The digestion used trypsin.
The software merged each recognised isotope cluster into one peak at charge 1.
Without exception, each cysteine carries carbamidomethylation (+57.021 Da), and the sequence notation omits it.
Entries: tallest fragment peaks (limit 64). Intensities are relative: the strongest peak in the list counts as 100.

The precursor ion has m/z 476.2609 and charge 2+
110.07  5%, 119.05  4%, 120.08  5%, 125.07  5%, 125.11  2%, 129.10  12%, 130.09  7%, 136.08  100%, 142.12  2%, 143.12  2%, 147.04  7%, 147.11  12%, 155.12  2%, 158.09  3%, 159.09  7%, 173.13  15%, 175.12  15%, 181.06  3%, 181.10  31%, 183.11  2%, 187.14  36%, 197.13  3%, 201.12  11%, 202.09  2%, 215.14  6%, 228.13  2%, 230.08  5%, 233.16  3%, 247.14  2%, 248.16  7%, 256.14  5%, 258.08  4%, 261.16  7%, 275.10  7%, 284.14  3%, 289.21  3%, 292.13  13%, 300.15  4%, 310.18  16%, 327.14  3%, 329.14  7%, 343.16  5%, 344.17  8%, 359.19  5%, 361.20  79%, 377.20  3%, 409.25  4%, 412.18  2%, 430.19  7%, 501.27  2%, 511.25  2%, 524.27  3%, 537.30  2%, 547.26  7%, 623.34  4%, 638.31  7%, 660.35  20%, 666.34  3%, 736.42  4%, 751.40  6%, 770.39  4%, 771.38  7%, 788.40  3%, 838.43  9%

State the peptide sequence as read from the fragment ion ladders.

Precursor: m/z 476.2609; charge: 2+; neutral mass: 950.507 Da.

The y-ion series, read from the C-terminus, with a start of 19.018 (water plus a proton):
y1 147.11: +128.09 = K
y2 310.18: +163.07 = Y
y3 409.25: +99.07 = V
y4 524.27: +115.02 = D
y5 638.31: +114.04 = N
y6 751.40: +113.09 = L/I
y7 838.43: +87.03 = S
Last y ion to MH+: 113.08 = L/I

Result: LSINDVYK, 950.507 Da (calculated). These steps cannot tell L from I.

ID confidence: 99%
Assigned peaks: 129.10 -> y1-H2O, 130.09 -> y1-NH3, 136.08 -> Imm-Y, 147.11 -> y1, 173.13 -> a2, 183.11 -> b2-H2O, 201.12 -> b2, 310.18 -> y2, 329.14 -> int(NDV), 343.16 -> int(IND), 409.25 -> y3, 430.19 -> int(SIND), 524.27 -> y4, 638.31 -> y5, 751.40 -> y6, 838.43 -> y7